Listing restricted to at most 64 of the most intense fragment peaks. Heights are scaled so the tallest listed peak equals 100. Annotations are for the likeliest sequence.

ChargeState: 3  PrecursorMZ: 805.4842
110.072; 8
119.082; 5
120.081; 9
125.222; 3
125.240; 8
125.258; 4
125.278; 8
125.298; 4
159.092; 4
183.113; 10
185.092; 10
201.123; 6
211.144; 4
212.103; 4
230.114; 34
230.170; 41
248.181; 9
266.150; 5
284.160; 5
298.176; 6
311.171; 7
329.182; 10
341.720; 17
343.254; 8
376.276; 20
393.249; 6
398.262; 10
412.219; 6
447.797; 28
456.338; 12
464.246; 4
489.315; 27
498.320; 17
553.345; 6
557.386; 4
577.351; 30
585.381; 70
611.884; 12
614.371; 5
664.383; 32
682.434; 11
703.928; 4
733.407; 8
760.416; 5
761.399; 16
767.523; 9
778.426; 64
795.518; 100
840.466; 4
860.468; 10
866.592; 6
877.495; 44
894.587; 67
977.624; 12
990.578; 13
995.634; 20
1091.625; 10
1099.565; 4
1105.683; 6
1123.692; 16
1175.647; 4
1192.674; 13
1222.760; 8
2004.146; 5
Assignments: 183.11 -> internal VT-H2O | 201.12 -> internal VT | 211.14 -> internal PL | 212.10 -> internal TQ-H2O | 230.11 -> internal TQ | 230.17 -> tag ion | 311.17 -> internal VTQ-H2O | 329.18 -> internal VTQ | 343.25 -> b1 | 376.28 -> y1 | 456.34 -> b2 | 557.39 -> a3 | 577.35 -> y3 | 585.38 -> b3 | 664.38 -> y4 | 682.43 -> b4 | 760.42 -> y5-H2O | 761.40 -> y5-NH3 | 767.52 -> a5 | 778.43 -> y5 | 795.52 -> b5 | 860.47 -> y6-NH3 | 866.59 -> a6 | 877.50 -> y6 | 894.59 -> b6 | 977.62 -> b7-H2O | 990.58 -> y7 | 995.63 -> b7 | 1091.63 -> y8 | 1105.68 -> b8-H2O | 1123.69 -> b8 | 1175.65 -> y9-NH3 | 1192.67 -> y9 | 1222.76 -> b9
Rank 1: [TMT6plex]-LLEPLVTQVTTLVNSSNK[TMT6plex]
Match probability: 99%
Mass error: +4.6 ppm
Matched intensity: 74%
Cleavages seen: 16 of 17
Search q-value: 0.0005
Species: Gadus morhua
Neutral mass: 2413.431 Da
Order not shown by the fragments: S16-N17

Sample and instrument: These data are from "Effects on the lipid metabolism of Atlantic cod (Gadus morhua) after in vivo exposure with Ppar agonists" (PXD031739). The sample was sourced from Gadus morhua. Experimental condition: material: liver. Cleavage enzyme: trypsin. These are HCD spectra acquired on Q Exactive.